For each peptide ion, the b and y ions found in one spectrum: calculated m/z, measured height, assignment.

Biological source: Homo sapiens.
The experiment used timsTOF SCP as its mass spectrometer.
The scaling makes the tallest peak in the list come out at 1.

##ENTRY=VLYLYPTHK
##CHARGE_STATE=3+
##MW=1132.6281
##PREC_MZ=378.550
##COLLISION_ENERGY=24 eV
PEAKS
#1 284.172	0.65 = y2
#2 376.223	0.76 = b3
#3 385.219	0.95 = y3
#4 482.272	1.00 = y4
#5 645.336	0.75 = y5
#6 758.420	0.82 = y6

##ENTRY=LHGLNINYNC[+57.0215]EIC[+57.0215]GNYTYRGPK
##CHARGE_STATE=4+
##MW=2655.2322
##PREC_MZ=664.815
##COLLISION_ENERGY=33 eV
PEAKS
#1 251.150	0.44 = b2
#2 301.187	0.19 = y3
#3 308.172	0.26 = b3
#4 324.695	0.21 = b6^2
#5 361.203	0.23 = y6^2
#6 421.256	0.06 = b4
#7 457.288	0.25 = y4
#8 463.248	0.39 = b8^2
#9 499.756	0.11 = y8^2
#10 520.270	0.08 = b9^2
#11 528.267	0.16 = y9^2
#12 535.299	1.00 = b5
#13 608.282	0.28 = y10^2
#14 620.352	0.18 = y5
#15 648.383	0.22 = b6
#16 664.806	0.27 = b11^2
#17 664.824	0.18 = y11^2
#18 721.348	0.06 = b12^2
#19 721.399	0.18 = y6
#20 729.346	0.16 = y12^2
#21 762.426	0.46 = b7
#22 801.364	0.14 = b13^2
#23 809.361	0.18 = y13^2
#24 866.383	0.34 = y14^2
#25 884.462	0.08 = y7
#26 925.489	0.19 = b8
#27 947.914	0.19 = y15^2
#28 998.505	0.17 = y8
#29 1004.936	0.21 = y16^2
#30 1039.532	0.11 = b9
#31 1055.527	0.17 = y9
#32 1118.499	0.09 = y18^2
#33 1215.557	0.06 = y10

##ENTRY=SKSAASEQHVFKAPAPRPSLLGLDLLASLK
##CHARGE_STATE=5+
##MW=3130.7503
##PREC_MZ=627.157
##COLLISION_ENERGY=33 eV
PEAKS
#1 216.134	0.96 = b2
#2 260.197	0.66 = y2
#3 347.229	0.81 = y3
#4 418.266	1.00 = y4
#5 445.241	0.53 = b5
#6 463.720	0.60 = b9^2
#7 513.254	0.61 = b10^2
#8 531.350	1.00 = y5
#9 532.273	0.09 = b6
#10 644.434	0.84 = y6
#11 650.836	0.79 = b12^2
#12 661.315	0.23 = b7
#13 686.354	0.71 = b13^2
#14 759.461	0.46 = y7
#15 832.509	0.56 = y16^2
#16 881.035	0.52 = y17^2
#17 896.976	0.53 = b17^2
#18 916.554	0.46 = y18^2
#19 926.433	0.47 = b9
#20 980.601	0.43 = y19^2

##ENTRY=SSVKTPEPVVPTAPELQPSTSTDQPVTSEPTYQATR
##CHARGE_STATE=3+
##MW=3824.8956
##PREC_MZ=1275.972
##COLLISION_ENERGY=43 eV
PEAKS
#1 347.204	0.92 = y3
#2 402.235	0.56 = b4
#3 475.262	0.42 = y4
#4 675.338	0.74 = y12^2
#5 836.426	0.76 = y7
#6 880.975	1.00 = b17^2
#7 965.469	0.53 = y8
#8 1024.567	0.79 = b10
#9 1033.487	0.95 = y19^2

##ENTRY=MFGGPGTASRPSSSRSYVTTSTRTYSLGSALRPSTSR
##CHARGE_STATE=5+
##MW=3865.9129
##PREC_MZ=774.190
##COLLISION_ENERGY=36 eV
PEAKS
#1 279.116	0.67 = b2
#2 336.138	0.19 = b3
#3 393.159	0.20 = b4
#4 450.231	0.08 = y4
#5 516.283	0.66 = y10^2
#6 530.256	0.50 = b11^2
#7 547.283	1.00 = y5
#8 572.825	0.52 = y11^2
#9 616.341	0.59 = y12^2
#10 697.873	0.66 = y13^2
#11 738.854	0.44 = b15^2
#12 748.397	0.95 = y14^2
#13 782.370	0.34 = b16^2
#14 962.451	0.46 = b10

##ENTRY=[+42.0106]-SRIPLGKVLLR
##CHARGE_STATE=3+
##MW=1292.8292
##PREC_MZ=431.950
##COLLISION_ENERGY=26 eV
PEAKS
#1 250.681	0.77 = y4^2
#2 286.151	0.52 = b2
#3 288.203	0.42 = y2
#4 399.235	1.00 = b3
#5 401.287	0.65 = y3
#6 447.282	0.91 = b8^2
#7 448.308	0.48 = y8^2
#8 500.355	0.58 = y4
#9 560.366	0.14 = b10^2
#10 609.372	0.50 = b5
#11 628.450	0.33 = y5
#12 666.393	0.42 = b6
#13 685.472	0.53 = y6
#14 794.488	0.39 = b7

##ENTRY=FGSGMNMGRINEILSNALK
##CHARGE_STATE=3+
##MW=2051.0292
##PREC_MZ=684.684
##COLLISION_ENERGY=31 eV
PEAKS
#1 205.097	0.15 = b2
#2 260.197	0.24 = y2
#3 292.129	0.42 = b3
#4 323.200	0.26 = y6^2
#5 331.234	0.11 = y3
#6 349.151	0.25 = b4
#7 445.277	0.20 = y4
#8 469.702	0.28 = b9^2
#9 480.191	0.65 = b5
#10 501.285	0.19 = y9^2
#11 526.244	0.25 = b10^2
#12 532.309	0.43 = y5
#13 583.266	0.23 = b11^2
#14 594.234	0.12 = b6
#15 635.878	0.20 = y11^2
#16 645.393	0.35 = y6
#17 647.787	0.69 = b12^2
#18 664.388	0.88 = y12^2
#19 704.329	0.21 = b13^2
#20 725.275	0.17 = b7
#21 729.909	0.36 = y13^2
#22 758.477	0.20 = y7
#23 760.871	0.37 = b14^2
#24 786.930	0.30 = y14^2
#25 852.450	0.30 = y15^2
#26 880.961	0.40 = y16^2
#27 887.520	0.34 = y8
#28 924.477	0.46 = y17^2
#29 938.397	0.09 = b9
#30 952.988	1.00 = y18^2
#31 953.469	0.66 = b18^2
#32 1001.563	0.13 = y9
#33 1051.481	0.07 = b10
#34 1294.567	0.14 = b12

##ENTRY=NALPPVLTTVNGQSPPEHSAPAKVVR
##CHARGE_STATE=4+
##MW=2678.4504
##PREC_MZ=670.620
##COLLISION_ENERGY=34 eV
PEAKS
#1 274.187	0.55 = y2
#2 299.171	0.35 = b3
#3 482.788	0.37 = y9^2
#4 572.388	0.74 = y5
#5 592.345	0.56 = b6
#6 595.836	0.60 = y11^2
#7 644.362	1.00 = y12^2
#8 669.441	0.36 = y6
#9 687.878	0.51 = y13^2
#10 740.478	0.30 = y7
#11 780.418	0.72 = y15^2
#12 837.440	0.57 = y16^2

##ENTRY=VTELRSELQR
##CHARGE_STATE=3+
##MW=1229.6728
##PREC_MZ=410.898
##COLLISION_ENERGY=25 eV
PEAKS
#1 201.123	0.30 = b2
#2 416.262	0.33 = y3
#3 451.264	0.21 = y7^2
#4 515.786	1.00 = y8^2
#5 566.309	0.58 = y9^2
#6 599.351	0.25 = b5

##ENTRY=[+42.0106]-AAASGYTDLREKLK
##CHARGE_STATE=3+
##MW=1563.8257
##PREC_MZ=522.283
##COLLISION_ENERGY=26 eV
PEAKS
#1 256.129	0.17 = b3
#2 260.197	0.43 = y2
#3 343.161	0.66 = b4
#4 388.292	0.30 = y3
#5 393.763	0.38 = y6^2
#6 501.801	0.29 = y8^2
#7 524.757	0.88 = b10^2
#8 583.332	0.52 = y9^2
#9 611.843	0.80 = y10^2
#10 655.359	1.00 = y11^2
#11 690.878	0.33 = y12^2
#12 726.396	0.26 = y13^2
#13 786.520	0.14 = y6
#14 901.547	0.29 = y7
#15 1002.594	0.34 = y8

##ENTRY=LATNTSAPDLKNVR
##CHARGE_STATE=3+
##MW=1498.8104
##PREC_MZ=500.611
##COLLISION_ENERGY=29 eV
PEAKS
#1 258.666	0.50 = y4^2
#2 274.187	0.55 = y2
#3 372.722	0.36 = y6^2
#4 388.230	0.55 = y3
#5 421.248	0.57 = y7^2
#6 456.767	0.39 = y8^2
#7 500.283	1.00 = y9^2
#8 501.267	0.48 = b5
#9 516.325	0.51 = y4
#10 550.807	0.34 = y10^2
#11 556.801	0.34 = b11^2
#12 588.299	0.31 = b6
#13 607.828	0.43 = y11^2
#14 629.409	0.47 = y5
#15 658.352	0.49 = y12^2
#16 663.357	0.36 = b13^2
#17 693.870	0.48 = y13^2
#18 744.436	0.59 = y6
#19 841.489	0.83 = y7
#20 912.526	0.25 = y8
#21 999.558	0.27 = y9
#22 1214.649	0.28 = y11

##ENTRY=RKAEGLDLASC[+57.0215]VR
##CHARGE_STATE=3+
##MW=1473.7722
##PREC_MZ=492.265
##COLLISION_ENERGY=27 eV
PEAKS
#1 261.129	0.15 = y4^2
#2 271.656	0.21 = b5^2
#3 274.187	0.05 = y2
#4 285.203	0.16 = b2
#5 328.198	0.17 = b6^2
#6 356.240	0.13 = b3
#7 385.711	1.00 = b7^2
#8 434.218	0.20 = y3
#9 442.253	0.24 = b8^2
#10 467.245	0.19 = y8^2
#11 477.772	0.21 = b9^2
#12 485.283	0.22 = b4
#13 521.250	0.87 = y4
#14 542.305	0.18 = b5
#15 592.287	0.88 = y5
#16 655.389	0.22 = b6
#17 705.371	0.15 = y6
#18 770.416	0.35 = b7
#19 820.398	0.35 = y7
#20 883.500	0.19 = b8